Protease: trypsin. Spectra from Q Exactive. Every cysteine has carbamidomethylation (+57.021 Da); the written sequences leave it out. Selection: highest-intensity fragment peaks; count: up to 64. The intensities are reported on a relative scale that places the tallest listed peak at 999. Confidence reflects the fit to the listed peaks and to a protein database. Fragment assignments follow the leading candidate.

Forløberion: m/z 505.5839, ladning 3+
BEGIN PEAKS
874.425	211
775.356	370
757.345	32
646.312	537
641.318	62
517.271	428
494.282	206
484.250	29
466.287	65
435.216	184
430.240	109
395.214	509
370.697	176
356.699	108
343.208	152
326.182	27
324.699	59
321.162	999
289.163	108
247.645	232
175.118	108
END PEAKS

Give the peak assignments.
175.12 y1 | 343.21 y3 | 430.24 y4 | 517.27 y5 | 646.31 y6 | 775.36 y7 | 874.43 y8 | 395.21 b3 | 494.28 b4 | 247.65 b4(2+) | 641.32 b5 | 321.16 b5(2+) | 370.70 b6(2+) | 435.22 b7(2+) | 326.18 y3-NH3 | 757.35 y7-H2O | 466.29 a4 | 484.25 precursor-CH4SO(3+)

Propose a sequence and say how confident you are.
  RTHVM(ox)VEESSPAR, probability 0.99

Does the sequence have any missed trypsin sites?
1 missed, following R1.

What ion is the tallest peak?
The signal at m/z 321.162 is annotated b5(2+): the first 5 residues (RTHVM), charge 2+.